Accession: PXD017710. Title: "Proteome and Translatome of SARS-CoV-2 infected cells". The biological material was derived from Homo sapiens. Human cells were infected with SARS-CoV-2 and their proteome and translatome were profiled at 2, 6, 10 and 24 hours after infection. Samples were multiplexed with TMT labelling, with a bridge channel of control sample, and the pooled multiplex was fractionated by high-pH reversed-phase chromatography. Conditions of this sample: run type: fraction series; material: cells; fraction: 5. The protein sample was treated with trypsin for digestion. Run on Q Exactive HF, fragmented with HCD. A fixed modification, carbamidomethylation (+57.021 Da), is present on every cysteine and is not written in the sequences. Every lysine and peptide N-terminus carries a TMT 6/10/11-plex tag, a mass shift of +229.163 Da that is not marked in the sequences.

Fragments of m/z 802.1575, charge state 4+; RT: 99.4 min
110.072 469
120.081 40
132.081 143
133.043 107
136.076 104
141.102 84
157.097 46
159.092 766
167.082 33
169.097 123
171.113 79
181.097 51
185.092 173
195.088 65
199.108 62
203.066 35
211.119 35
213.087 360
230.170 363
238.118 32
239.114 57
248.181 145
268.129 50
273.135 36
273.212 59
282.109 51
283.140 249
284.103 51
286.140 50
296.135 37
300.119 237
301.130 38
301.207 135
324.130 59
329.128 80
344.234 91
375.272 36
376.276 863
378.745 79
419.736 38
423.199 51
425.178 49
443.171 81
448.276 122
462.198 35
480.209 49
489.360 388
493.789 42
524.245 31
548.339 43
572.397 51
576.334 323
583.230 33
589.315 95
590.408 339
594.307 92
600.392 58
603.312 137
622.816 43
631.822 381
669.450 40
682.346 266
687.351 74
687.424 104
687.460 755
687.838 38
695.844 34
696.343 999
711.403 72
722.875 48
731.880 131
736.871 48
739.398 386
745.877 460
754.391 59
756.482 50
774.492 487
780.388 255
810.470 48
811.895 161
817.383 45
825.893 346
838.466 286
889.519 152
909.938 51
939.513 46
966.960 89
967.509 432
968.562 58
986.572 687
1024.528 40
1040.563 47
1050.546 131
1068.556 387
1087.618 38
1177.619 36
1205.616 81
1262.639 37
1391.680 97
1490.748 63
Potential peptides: {"AFQYVETHGEVCPANWTPDSPTIK": "99%"}
Mods: only the fixed ones; Formula: C139[13C]8H219N33[15N]2O43S; Bond coverage: 22 of 23; Protein match: Thioredoxin-dependent peroxide reductase, mitochondrial (PRDX3, P30048); Protein positions: 218-241
Assigned peaks: 696.343 (b10(2+)) | 376.276 (y1) | 159.092 (immonium W) | 687.460 (y4) | 986.572 (y7) | 774.492 (y5) | 110.072 (immonium H) | 745.877 (b11(2+)) | 967.509 (b6) | 489.360 (y2) | 1068.556 (b7) | 739.398 (b4) | 631.822 (b9(2+)) | 230.170 (tag ion) | 213.087 (int. PD) | 825.893 (b12(2+)) | 590.408 (y3) | 576.334 (b3) | 838.466 (b5) | 283.140 (int. PAN) | 300.119 (int. PDS) | 185.092 (int. SP) | 889.519 (y6) | 603.312 (b8(2+)) | 301.207 (b1) | 1050.546 (b7-H2O) | 169.097 (int. PA) | 448.276 (b2) | 133.043 (immonium C(cam)) | 136.076 (immonium Y) | 1391.680 (b10) | 594.307 (b8-H2O(2+)) | 344.234 (y4(2+)) | 966.960 (b15(2+)) | 141.102 (int. PA-CO) | 1205.616 (b8) | 443.171 (int. CPAN) | 329.128 (int. CPA) | 378.745 (y5-H2O(2+)) | 171.113 (int. TP-CO) | 711.403 (a4) | 195.088 (int. HG) | 1490.748 (b11) | 199.108 (int. TP) | 324.130 (int. HGE) | 273.212 (a1) | 968.562 (y7-H2O) | 239.114 (int. TH) | 572.397 (y3-H2O) | 181.097 (int. TP-H2O) | 909.938 (b14(2+)) | 282.109 (int. PDS-H2O) | 423.199 (int. HGEV) | 286.140 (int. GEV) | 268.129 (int. GEV-H2O) | 756.482 (y5-H2O) | 425.178 (int. ETHG) | 810.470 (a5) | 736.871 (b11-H2O(2+)) | 1040.563 (a7) | 939.513 (a6) | 157.097 (int. SP-CO) | 817.383 (b12-NH3(2+)) | 548.339 (a3) | 622.816 (b9-H2O(2+)) | 493.789 (y7(2+)) | 120.081 (immonium F) | 669.450 (y4-H2O) | 301.130 (int. NW) | 1087.618 (y8) | 1262.639 (b9) | 296.135 (int. THG) | 273.135 (int. NW-CO) | 1177.619 (a8) | 211.119 (int. TH-CO) | 203.066 (int. DS) | 167.082 (int. SP-H2O)